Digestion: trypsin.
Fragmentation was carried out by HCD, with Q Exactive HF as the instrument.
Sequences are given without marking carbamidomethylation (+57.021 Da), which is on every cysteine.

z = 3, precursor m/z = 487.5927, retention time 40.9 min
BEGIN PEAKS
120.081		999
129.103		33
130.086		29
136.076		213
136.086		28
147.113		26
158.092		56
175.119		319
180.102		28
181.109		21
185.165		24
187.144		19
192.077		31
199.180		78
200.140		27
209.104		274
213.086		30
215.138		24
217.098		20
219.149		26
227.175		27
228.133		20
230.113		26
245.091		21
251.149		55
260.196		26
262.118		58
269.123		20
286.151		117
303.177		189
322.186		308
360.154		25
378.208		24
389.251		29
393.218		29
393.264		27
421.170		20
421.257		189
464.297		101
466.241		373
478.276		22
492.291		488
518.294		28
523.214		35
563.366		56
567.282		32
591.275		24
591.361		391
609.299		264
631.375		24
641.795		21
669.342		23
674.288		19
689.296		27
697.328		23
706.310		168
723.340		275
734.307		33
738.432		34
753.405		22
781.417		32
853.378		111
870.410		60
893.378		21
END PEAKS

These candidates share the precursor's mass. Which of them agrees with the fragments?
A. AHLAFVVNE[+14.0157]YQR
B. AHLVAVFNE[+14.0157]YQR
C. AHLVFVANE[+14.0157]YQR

B, which is AHLVAVFNE[+14.0157]YQR.

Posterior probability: 90%
Matched peaks: 120.081 is imm F, 136.076 is imm Y, 158.092 is y1-NH3, 175.119 is y1, 181.109 is a2, 209.104 is b2, 251.149 is internal HL, 262.118 is internal FN, 286.151 is y2-NH3, 303.177 is y2, 322.186 is b3, 421.170 is internal NE[+14.0157]Y, 421.257 is b4, 464.297 is a5, 466.241 is y3, 492.291 is b5, 563.366 is a6, 591.361 is b6, 609.299 is y4, 706.310 is y5-NH3, 723.340 is y5, 738.432 is b7, 853.378 is y6-NH3, 870.410 is y6